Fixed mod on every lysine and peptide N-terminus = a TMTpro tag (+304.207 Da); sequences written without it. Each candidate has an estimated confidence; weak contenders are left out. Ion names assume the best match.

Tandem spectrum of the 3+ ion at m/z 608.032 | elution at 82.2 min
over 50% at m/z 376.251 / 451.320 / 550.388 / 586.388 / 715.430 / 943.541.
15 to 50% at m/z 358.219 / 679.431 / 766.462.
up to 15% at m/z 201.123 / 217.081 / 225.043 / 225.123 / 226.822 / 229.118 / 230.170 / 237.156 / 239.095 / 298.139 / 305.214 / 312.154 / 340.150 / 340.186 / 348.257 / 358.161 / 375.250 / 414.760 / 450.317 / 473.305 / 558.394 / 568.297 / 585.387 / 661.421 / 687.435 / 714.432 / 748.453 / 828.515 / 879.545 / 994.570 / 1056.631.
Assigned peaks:
m/z 451.320: y1
m/z 550.388: y2
m/z 679.431: y3
m/z 766.462: y4
m/z 879.545: y5
m/z 994.570: y6
m/z 376.251: b1
m/z 473.305: b2
m/z 586.388: b3
m/z 715.430: b4
m/z 828.515: b5
m/z 943.541: b6
m/z 1056.631: b7
m/z 661.421: y3-H2O
m/z 748.453: y4-H2O
m/z 348.257: a1
m/z 558.394: a3
m/z 687.435: a4
m/z 201.123: internal-LS
m/z 217.081: internal-SE
m/z 229.118: internal-LD
m/z 340.150: internal-ELD-H2O
m/z 340.186: internal-PLE
m/z 358.161: internal-ELD
m/z 568.297: internal-PLELD
m/z 305.214: intact tag
Rank 1: APLELDLSEVK
P(correct): 0.99
Modified residues: only the fixed ones
Chemical formula: C70[13C]14H142N14[15N]4O25
Cleavages seen: 10 of 10
Source protein: Uncharacterized protein (Bd0406, Q6MQQ4)
Order not shown by the fragments: none

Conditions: The sample is from Bdellovibrio bacteriovorus HD100. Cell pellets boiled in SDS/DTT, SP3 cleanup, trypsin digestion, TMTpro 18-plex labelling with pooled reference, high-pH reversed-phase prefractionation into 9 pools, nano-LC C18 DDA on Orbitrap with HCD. The sample: strain: HD100 and K-12 MG1655; material: cell pellet; genotype: wild type; medium: Ca/HEPES buffer. Digest: trypsin. Instrument = Orbitrap Fusion Lumos.